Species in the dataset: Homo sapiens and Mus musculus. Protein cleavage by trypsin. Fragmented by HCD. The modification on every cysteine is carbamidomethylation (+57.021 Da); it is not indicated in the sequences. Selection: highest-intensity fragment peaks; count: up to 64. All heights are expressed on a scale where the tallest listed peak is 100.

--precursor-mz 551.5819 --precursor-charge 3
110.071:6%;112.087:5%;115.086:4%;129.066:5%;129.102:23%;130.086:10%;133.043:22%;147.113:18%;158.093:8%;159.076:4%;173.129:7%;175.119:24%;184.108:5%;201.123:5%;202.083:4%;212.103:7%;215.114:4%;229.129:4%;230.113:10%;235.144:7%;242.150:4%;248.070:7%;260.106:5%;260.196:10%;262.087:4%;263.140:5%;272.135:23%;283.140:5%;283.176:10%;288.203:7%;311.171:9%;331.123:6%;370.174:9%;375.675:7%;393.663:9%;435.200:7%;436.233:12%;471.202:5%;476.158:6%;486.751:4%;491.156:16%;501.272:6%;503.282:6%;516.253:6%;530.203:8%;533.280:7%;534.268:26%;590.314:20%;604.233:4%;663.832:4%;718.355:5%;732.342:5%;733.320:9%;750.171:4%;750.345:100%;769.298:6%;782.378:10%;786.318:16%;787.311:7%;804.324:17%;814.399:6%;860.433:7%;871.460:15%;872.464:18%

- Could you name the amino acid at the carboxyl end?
  K, that is, lysine.

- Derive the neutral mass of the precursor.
  With 1.00728 as the proton mass, (m/z − 1.00728) × 3 = 1651.724 Da.

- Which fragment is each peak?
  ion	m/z
b2	129.066
y1-H2O	129.102
y1-NH3	130.086
imm C(cam)	133.043
y1	147.113
b3-H2O	212.103
b3	230.113
y2	260.196
b4-H2O	311.171
internal SNE	331.123
y6++	375.675
b5-H2O	471.202
internal CSNE	491.156
y4	503.282
y5	590.314
y6-NH3	733.320
y6	750.345
b9-H2O	786.318
b9	804.324

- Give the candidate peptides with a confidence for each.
  AGTVCSGNGVCSNELK
Confidence: 99%

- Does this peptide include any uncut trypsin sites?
  Zero.